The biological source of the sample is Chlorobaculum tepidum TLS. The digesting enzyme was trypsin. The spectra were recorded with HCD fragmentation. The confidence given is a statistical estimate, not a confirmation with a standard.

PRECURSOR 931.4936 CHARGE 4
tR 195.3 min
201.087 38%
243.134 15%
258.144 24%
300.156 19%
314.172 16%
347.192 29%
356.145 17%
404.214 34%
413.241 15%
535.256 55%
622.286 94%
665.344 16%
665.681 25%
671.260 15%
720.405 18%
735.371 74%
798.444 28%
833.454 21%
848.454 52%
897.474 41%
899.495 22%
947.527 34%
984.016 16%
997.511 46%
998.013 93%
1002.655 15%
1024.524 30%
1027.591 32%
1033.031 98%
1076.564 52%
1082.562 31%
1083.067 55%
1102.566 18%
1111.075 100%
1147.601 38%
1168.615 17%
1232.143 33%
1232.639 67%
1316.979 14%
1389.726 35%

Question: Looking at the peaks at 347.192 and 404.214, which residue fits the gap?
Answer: The gap amounts to 57.022; the matching residue is glycine (G) at residue mass 57.021.

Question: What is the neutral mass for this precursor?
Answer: 3721.945 Da; that is (m/z − 1.00728) times 4.

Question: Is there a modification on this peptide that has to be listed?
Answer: None to report.

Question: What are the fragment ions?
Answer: 347.192: y3 | 404.214: y4 | 535.256: y5 | 622.286: y6 | 735.371: y7 | 848.454: y8 | 947.527: y9 | 1076.564: y10 | 1147.601: y11 | 1389.726: y13 | 798.444: b7 | 899.495: b8 | 1027.591: b9 | 897.474: b16(2+) | 997.511: b18(2+) | 665.344: b18(3+) | 1033.031: b19(2+) | 1082.562: b20(2+) | 1111.075: b21(2+) | 1232.143: b23(2+) | 258.144: y2-H2O | 1024.524: b19-NH3(2+) | 1102.566: b21-NH3(2+) | 201.087: internal-EA | 243.134: internal-EL | 300.156: internal-EAV | 314.172: internal-ELA | 356.145: internal-PEE | 413.241: internal-GIEL | 665.681: b18(3+) 13C | 998.013: b18(2+) 13C | 1083.067: b20(2+) 13C | 1232.639: b23(2+) 13C

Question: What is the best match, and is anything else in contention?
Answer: TALRNELTKPVNTPEEAEAVGIELAEVLLSMGAEK
Conf.: confident, 99%
Runners-up: nothing close

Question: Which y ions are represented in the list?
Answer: y3, y4, y5, y6, y7, y8, y9, y10, y11 and y13.

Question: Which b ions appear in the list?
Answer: b7, b8, b9, b16, b18, b19, b20, b21 and b23.